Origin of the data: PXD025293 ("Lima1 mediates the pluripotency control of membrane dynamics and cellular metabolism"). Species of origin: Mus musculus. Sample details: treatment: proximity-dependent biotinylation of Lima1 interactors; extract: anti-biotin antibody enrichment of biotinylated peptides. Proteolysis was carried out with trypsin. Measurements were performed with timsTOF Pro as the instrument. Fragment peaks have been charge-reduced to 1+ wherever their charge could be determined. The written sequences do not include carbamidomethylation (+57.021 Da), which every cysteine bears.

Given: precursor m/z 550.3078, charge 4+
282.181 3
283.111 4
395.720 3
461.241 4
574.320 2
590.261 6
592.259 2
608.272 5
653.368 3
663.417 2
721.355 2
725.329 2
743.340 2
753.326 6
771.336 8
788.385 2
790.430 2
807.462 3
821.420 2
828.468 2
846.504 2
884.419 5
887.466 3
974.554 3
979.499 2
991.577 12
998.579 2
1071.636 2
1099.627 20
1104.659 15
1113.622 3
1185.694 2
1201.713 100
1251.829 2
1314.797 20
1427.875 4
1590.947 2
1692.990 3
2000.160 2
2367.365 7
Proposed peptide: M(+15.99)YPVTYILPIALHLRPER [highly likely]
PTMs: oxidation on M1; Theoretical neutral mass: 2197.2082 Da; Precursor error: -2.8 ppm; Matched intensity: 79%; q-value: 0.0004; Source protein: GPI alpha-1,4-mannosyltransferase I, catalytic subunit (Pigm, Q8C2R7); Protein positions: 181-198; Protein's organism: Mus musculus; Order not fixed by the main ion series: M1-V4, A11-L12, H13-R18
Annotated peaks: {"282.181": "PIA internal", "283.111": "a2", "395.720": "y6-NH3²⁺", "461.241": "YPVT internal", "574.320": "PVTYI internal", "590.261": "b5-H2O", "608.272": "b5", "653.368": "y5-NH3", "743.340": "a6", "753.326": "b6-H2O", "771.336": "b6", "790.430": "y6-NH3", "807.462": "y6", "846.504": "y14²⁺", "884.419": "b7", "974.554": "y8-NH3", "979.499": "b8-H2O", "991.577": "y8", "1104.659": "y9", "1201.713": "y10", "1314.797": "y11", "1427.875": "y12", "1590.947": "y13"}